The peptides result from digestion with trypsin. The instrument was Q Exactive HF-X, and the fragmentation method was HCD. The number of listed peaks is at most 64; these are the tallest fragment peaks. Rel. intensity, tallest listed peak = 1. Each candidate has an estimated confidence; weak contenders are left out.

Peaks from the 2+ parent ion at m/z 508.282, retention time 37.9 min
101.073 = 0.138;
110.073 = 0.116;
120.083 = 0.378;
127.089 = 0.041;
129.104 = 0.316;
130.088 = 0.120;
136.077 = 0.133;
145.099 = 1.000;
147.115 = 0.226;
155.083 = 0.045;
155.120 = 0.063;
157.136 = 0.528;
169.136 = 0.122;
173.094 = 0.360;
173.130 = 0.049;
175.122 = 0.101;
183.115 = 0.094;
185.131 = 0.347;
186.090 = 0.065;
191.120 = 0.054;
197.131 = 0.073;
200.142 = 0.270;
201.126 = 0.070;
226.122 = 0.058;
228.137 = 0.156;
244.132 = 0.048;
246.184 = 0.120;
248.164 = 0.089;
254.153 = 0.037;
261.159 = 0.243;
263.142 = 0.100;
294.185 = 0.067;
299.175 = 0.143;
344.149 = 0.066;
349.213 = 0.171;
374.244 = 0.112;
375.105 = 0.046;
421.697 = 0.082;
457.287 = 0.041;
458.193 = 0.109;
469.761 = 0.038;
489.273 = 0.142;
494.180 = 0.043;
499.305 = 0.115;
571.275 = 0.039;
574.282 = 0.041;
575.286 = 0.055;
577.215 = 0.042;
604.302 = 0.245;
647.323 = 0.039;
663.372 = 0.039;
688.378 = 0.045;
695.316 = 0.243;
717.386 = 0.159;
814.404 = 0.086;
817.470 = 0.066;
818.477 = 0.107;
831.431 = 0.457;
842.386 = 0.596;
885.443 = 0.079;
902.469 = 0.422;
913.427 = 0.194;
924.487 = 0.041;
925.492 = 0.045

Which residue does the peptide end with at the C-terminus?
Lysine (K).

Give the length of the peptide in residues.
It contains 9 residues.

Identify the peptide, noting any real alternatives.
* IANLDDINK 99%

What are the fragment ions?
147.115 is y1+; 261.159 is y2+; 374.244 is y3+; 489.273 is y4+; 604.302 is y5+; 717.386 is y6+; 831.431 is y7+; 902.469 is y8+; 185.131 is b2+; 299.175 is b3+; 129.104 is y1-H2O+; 130.088 is y1-NH3+; 244.132 is y2-NH3+; 814.404 is y7-NH3+; 885.443 is y8-NH3+; 157.136 is a2+; 344.149 is internal LDD; 458.193 is internal NLDD